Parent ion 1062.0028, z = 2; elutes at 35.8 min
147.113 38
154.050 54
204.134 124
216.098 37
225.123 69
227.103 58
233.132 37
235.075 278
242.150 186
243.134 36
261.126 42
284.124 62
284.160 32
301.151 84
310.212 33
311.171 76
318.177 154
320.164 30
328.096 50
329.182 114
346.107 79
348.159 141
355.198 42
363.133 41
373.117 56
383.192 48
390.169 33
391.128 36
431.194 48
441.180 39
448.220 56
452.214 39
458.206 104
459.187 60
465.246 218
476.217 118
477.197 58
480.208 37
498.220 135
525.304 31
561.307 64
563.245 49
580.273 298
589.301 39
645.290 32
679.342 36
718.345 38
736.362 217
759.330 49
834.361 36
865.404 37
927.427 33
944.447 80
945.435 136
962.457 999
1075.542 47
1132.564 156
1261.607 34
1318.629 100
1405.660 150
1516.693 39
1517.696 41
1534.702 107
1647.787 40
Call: LQSM[Oxidation]IESGEGLPEGVDFNGK
Assignment confidence: 99%
Next best: none found
Mods: oxidation on M4
Formula: C90H143N23O34S
Cleavages seen: 18 of 19
Protein: Fumarate hydratase class I (VSAL_I1347, B6EKE8)
Species: Aliivibrio salmonicida
Measured neutral mass: 2121.991 Da
Order not fixed by the main ion series: L1-Q2
Assignments:
y9: 962.457
y5: 580.273
int(SM[Oxidation]): 235.075
y4: 465.246
y7: 736.362
b2: 242.150
y11: 1132.564
y3: 318.177
y14: 1405.660
int(SM[Oxidation]I): 348.159
y9-NH3: 945.435
int(PEGVD): 498.220
y2: 204.134
b4: 476.217
b3: 329.182
y15: 1534.702
b4-H2O: 458.206
y13: 1318.629
y3-NH3: 301.151
y9-H2O: 944.447
b3-H2O: 311.171
b2-NH3: 225.123
a5: 561.307
int(PEG): 284.124
b4-NH3: 459.187
int(PE): 227.103
y4-NH3: 448.220
y5-NH3: 563.245
int(PEGV): 383.192
y10: 1075.542
int(M[Oxidation]I): 261.126
y15-H2O isotope: 1517.696
int(QSM[Oxidation]): 363.133
y16: 1647.787
b5: 589.301
y15-H2O: 1516.693
y1: 147.113
b6: 718.345
int(QS): 216.098
int(M[Oxidation]I-CO): 233.132
y8: 865.404
y6: 679.342
int(IE): 243.134
y12: 1261.607
int(M[Oxidation]IE): 390.169
int(PEGVDF): 645.290
b5-CH4SO: 525.304

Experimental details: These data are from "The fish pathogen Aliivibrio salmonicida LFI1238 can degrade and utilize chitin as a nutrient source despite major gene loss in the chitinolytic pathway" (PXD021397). Sample species: Aliivibrio salmonicida LFI1238. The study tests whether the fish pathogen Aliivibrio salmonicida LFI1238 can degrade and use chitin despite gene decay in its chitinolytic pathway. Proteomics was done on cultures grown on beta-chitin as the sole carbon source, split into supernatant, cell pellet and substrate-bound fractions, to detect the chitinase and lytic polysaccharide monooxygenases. Sample details: strain: LFI1238; medium: minimal medium with 1% beta-chitin as sole carbon source; time: mid-exponential phase. Proteolysis: trypsin. Spectra were acquired by HCD fragmentation; the instrument was Q Exactive.